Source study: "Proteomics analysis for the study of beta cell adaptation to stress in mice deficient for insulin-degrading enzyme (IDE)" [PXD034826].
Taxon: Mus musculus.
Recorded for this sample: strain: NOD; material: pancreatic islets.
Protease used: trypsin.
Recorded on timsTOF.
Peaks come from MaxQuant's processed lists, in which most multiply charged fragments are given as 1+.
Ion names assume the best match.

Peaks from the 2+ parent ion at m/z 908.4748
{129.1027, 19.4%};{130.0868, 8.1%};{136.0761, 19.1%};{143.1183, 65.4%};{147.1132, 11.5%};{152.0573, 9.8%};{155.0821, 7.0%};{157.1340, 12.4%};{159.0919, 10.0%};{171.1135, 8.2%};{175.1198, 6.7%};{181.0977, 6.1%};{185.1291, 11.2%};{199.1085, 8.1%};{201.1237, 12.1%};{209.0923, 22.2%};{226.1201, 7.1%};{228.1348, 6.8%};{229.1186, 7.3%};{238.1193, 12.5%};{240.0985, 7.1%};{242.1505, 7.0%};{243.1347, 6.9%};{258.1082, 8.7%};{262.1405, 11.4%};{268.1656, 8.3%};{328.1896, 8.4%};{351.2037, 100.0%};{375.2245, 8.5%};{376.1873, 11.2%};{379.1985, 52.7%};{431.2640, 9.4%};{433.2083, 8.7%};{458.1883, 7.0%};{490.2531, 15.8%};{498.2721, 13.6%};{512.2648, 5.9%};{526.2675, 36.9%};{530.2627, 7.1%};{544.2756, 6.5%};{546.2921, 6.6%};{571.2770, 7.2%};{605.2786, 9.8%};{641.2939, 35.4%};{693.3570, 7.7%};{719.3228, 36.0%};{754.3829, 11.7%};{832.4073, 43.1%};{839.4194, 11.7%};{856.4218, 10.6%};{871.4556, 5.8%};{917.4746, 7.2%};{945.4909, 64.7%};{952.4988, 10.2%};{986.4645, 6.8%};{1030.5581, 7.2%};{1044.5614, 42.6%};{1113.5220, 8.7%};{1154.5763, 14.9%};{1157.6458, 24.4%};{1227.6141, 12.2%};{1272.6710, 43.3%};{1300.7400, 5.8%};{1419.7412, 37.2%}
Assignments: 147.1132 -> y1 +K, 262.1405 -> y2 +D, 375.2245 -> y3 +L, 490.2531 -> y4 +D, 605.2786 -> y5 +D, 719.3228 -> y6 +N, 832.4073 -> y7 +I, 945.4909 -> y8 +I, 1044.5614 -> y9 +V, 1157.6458 -> y10 +L, 1272.6710 -> y11 +D, 1419.7412 -> y12 +F, 544.2756 -> b5, 871.4556 -> b8 +DLV, 129.1027 -> y1-H2O, 130.0868 -> y1-NH3, 209.0923 -> b2-H2O, 379.1985 -> b4-H2O, 526.2675 -> b5-H2O, 641.2939 -> b6-H2O, 754.3829 -> b7-H2O, 199.1085 -> a2, 143.1183 -> internal-GL-CO, 155.0821 -> internal-PG, 171.1135 -> internal-GL, 201.1237 -> internal-DL-CO, 228.1348 -> internal-IN, 229.1186 -> internal-DL, 268.1656 -> internal-PGL, 328.1896 -> internal-DLV, 376.1873 -> internal-LFD, 433.2083 -> internal-GLFD, 458.1883 -> internal-INDD, 530.2627 -> internal-PGLFD
Best match: EPGLFDLVIINDDLDK - confident, 99%
Modified residues: none
Chemical formula: C82H130N18O28
Calculated mass: 1814.9302 Da
Error: +2.7 ppm
Backbone bonds with an ion: 12 of 15
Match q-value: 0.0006
Taxon: Mus musculus
Residues whose order the peaks leave open: E1-L4